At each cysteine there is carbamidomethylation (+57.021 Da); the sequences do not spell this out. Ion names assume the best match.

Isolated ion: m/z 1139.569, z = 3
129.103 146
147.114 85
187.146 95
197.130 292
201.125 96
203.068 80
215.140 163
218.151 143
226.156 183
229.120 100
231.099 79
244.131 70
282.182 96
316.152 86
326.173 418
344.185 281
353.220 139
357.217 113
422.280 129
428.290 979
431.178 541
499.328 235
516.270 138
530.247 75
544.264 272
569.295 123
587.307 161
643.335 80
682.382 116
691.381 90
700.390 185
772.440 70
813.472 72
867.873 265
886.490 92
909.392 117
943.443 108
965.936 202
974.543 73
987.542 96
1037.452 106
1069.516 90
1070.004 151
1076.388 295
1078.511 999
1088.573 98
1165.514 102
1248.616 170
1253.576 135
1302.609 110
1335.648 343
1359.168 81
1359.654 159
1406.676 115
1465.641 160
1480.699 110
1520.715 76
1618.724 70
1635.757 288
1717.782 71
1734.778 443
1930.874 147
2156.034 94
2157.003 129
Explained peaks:
y(1)-H2O 129.103
y(1) 147.114
a(2) 187.146
b(2)-H2O 197.130
int. IS 201.125
b(2) 215.140
int. PK 226.156
int. TE 231.099
int. SGV 244.131
b(3)-H2O 326.173
b(3) 344.185
int. ISGV 357.217
int. PKPV 422.280
b(7)-H2O 682.382
b(7) 700.390
b(8) 813.472
y(16)++ 867.873
y(7) 909.392
y(18)++ 965.936
y(9) 1037.452
y(20)-H2O++ 1069.516
y(20)-NH3++ 1070.004
y(20)++ 1078.511
y(11) 1165.514
y(24)++ 1302.609
y(25)++ 1359.168
y(13) 1465.641
y(28)++ 1480.699
y(18) 1930.874
y(20) 2156.034
Ranking:
1) ITEISGVIVSFDPKPVPGDWNGAGAHCNYSTK | 90%
Modified residues: only the fixed ones; Monoisotopic mass: 3415.6507 Da; Matched intensity: 46%; Bond coverage: 13 of 31; Taxon: Arabidopsis thaliana; Order not shown by the fragments: I1-T2, S5-V7, V9-D12, P13-K14, P15-V16, P17-D19, W20-N21, G22-A23, G24-A25, H26-T31

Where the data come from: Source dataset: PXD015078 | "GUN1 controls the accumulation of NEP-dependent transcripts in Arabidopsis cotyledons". The sample is from Arabidopsis thaliana. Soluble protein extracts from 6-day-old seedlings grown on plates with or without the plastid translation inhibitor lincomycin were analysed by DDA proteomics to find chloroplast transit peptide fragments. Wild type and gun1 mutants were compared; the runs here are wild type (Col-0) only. The sample: strain: Col-0; genotype: wild type; material: seedlings (cotyledons); treatment: lincomycin; time: 6 days after sowing; extract: soluble protein fraction. Protease used: trypsin. Analysis was carried out on Q Exactive.